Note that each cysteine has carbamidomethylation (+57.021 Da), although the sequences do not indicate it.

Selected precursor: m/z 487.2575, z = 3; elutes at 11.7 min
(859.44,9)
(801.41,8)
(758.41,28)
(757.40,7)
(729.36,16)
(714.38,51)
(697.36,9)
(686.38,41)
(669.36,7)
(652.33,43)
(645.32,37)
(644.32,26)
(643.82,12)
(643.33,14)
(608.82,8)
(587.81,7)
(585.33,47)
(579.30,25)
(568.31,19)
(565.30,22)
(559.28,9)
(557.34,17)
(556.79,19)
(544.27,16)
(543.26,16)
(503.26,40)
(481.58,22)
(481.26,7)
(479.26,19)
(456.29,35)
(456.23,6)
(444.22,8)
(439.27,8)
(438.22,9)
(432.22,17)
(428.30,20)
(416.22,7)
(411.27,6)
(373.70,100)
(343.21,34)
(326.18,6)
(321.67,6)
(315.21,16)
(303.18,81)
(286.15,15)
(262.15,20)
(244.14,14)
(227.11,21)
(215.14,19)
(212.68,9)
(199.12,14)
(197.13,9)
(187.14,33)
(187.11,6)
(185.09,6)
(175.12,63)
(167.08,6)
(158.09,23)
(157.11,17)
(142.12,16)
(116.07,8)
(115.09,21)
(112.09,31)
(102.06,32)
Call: RSVLEESRAEQR, probability 0.99
PTMs: none | Chemical formula: C58H102N22O22 | Theoretical neutral mass: 1458.7539 Da | Error: -2.2 ppm | Intensity explained: 71%
What each peak is: 373.70 = y6(2+), 303.18 = y2, 175.12 = y1, 714.38 = b6, 585.33 = b5, 652.33 = y11(2+), 686.38 = a6, 503.26 = y4, 456.29 = b4, 343.21 = b3, 102.06 = E immonium, 112.09 = R-17 immonium, 579.30 = b10(2+), 158.09 = y1-17, 481.58 = prec-17(3+), 227.11 = b2-17, 428.30 = a4, 568.31 = b5-17, 479.26 = b8(2+), 157.11 = y1-18, 432.22 = y3, 557.34 = a5, 729.36 = y6-17, 315.21 = a3, 286.15 = y2-17, 643.33 = b11(2+), 244.14 = b2, 643.82 = y11-17(2+), 559.28 = y9(2+), 438.22 = y7(2+), 608.82 = y10(2+), 439.27 = b4-17, 444.22 = int. ESRA, 801.41 = b7, 481.26 = prec-18(3+), 321.67 = y5-17(2+), 187.11 = int. SV, 326.18 = b3-17

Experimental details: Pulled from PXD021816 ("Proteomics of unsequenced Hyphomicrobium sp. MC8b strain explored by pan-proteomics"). Species of origin: Hyphomicrobium sp. MC8b. Sample details: strain: MC8b; material: cells; medium: mineral minimal medium; time: exponential phase; genome: PRJEB40967. The peptides come from proteins digested with trypsin. Instrument = Q Exactive HF.